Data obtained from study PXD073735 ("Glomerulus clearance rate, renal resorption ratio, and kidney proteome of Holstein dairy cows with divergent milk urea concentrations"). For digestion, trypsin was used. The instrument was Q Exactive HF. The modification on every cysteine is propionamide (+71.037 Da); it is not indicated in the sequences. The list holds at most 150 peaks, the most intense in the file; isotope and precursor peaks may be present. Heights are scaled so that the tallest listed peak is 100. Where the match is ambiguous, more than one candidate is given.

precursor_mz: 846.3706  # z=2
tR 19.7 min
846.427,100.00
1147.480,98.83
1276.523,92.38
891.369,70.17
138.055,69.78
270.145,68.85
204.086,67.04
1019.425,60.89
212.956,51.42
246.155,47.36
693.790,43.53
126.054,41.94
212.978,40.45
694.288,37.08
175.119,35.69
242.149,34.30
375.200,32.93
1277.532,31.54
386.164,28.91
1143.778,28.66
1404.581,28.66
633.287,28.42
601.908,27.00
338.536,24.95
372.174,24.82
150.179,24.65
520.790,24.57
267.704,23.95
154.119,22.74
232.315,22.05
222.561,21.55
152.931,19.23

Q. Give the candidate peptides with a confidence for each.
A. SSLQEQQEEEEEAR
Probability correct: 0.99

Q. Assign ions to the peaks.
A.
m/z 175.12: y1
m/z 242.15: internal-LQ
m/z 246.16: y2
m/z 270.15: b3-H2O
m/z 375.20: y3
m/z 386.16: internal-QEQ
m/z 633.29: y5
m/z 693.79: y11-H2O(2+)
m/z 694.29: y11-H2O(2+)+i
m/z 891.37: y7
m/z 1019.43: y8
m/z 1147.48: y9
m/z 1276.52: y10
m/z 1277.53: y10+i
m/z 1404.58: y11

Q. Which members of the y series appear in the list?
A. y1, y2, y3, y5, y7, y8, y9, y10 and y11.

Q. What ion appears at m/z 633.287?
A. You are looking at y5 at m/z 633.287, which corresponds to the last 5 residues (EEEAR), charge 1+.

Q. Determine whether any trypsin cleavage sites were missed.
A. The peptide contains none.